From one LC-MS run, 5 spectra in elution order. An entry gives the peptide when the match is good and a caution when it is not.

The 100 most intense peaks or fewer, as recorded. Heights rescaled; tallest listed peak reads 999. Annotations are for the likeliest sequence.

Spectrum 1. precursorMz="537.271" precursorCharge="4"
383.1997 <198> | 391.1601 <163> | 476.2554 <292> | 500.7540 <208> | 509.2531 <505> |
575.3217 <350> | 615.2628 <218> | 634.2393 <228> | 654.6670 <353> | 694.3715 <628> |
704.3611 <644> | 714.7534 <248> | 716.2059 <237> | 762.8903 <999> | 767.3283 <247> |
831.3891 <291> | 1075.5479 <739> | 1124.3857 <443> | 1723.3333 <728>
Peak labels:
ion	m/z
y4	476.2554
y5 +V	575.3217
y6 +E	704.3611
y9 +GEK(+57.02)	1075.5479
y13²⁺	694.3715
y14²⁺ +H	762.8903
y8-H2O²⁺	500.7540
Rank 1: ANSYSVHGAALGEK(+57.02)EVEATR, unlikely; ANSYSVHGAALGE(+57.02)KEVEATR, unlikely
Positional isomers that this scan does not fully resolve.

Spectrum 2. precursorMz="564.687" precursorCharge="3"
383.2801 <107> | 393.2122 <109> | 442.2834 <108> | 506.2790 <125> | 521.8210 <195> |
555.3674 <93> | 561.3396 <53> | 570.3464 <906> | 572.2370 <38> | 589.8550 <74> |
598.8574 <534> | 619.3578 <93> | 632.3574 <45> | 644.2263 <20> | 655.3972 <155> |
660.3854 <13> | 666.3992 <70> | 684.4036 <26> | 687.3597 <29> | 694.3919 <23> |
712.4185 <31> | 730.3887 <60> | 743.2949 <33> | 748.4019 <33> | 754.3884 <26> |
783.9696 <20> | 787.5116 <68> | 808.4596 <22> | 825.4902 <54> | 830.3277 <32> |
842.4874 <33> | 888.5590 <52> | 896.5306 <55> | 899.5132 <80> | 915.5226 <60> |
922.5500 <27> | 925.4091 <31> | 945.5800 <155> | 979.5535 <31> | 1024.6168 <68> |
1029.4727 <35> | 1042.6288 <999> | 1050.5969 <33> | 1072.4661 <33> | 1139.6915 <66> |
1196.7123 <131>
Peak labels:
ion	m/z
y7	787.5116
y8 +T	888.5590
y9 +G	945.5800
y10 +P	1042.6288
y10²⁺	521.8210
y11 +P	1139.6915
y11²⁺	570.3464
y12 +G	1196.7123
y12²⁺	598.8574
y13²⁺ +I	655.3972
y10-H2O	1024.6168
y11-H2O²⁺	561.3396
y12-H2O²⁺	589.8550
Rank 1: GVLLIGPPGTGK(+57.02)TLLAK, unlikely

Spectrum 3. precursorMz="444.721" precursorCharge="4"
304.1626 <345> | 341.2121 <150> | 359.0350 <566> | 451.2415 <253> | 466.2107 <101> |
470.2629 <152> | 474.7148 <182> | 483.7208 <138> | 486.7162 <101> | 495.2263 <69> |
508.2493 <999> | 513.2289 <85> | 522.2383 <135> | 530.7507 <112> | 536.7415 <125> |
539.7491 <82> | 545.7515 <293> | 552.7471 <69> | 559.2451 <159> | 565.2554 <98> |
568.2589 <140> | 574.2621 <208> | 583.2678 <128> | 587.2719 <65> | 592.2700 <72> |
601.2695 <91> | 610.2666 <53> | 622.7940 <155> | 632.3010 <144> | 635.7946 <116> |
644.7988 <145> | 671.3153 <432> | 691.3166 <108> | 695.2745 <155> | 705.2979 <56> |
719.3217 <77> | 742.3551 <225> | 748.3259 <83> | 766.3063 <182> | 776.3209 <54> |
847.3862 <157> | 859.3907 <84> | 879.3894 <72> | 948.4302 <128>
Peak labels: no assignments
Rank 1: no confident match

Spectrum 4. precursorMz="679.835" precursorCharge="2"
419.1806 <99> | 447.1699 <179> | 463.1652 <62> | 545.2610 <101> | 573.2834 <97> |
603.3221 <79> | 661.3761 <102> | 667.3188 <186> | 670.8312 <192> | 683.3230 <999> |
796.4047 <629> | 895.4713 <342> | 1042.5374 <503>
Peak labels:
ion	m/z
y5	683.3230
y6 +I	796.4047
y7 +V	895.4713
y8 +F	1042.5374
b4-NH3	447.1699
b5-H2O	545.2610
precursor-H2O²⁺	670.8312
Rank 1: QGMFVIPFM(+31.99)TR, unlikely

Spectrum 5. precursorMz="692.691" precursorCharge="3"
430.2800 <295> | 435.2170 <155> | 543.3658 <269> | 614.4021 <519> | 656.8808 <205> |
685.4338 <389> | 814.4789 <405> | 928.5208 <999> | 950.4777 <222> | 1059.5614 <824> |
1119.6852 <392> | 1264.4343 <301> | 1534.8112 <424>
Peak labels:
ion	m/z
y4	430.2800
y5 +I	543.3658
y6 +A	614.4021
y7 +A	685.4338
y8 +E	814.4789
y9 +N	928.5208
y10 +M	1059.5614
Rank 1: GFTGADLQNLMNEAAILAAR, probable
Elemental formula: C89H146N26O29S
Theoretical neutral mass: 2075.0470 Da

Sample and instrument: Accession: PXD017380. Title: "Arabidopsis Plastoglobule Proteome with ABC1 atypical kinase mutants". Sample from Arabidopsis thaliana. Recorded for this sample: strain: Col-0; time: 2.5 weeks growth; medium: soil, 16 hour photoperiod. The protease used was trypsin. MS instrument: Q Exactive.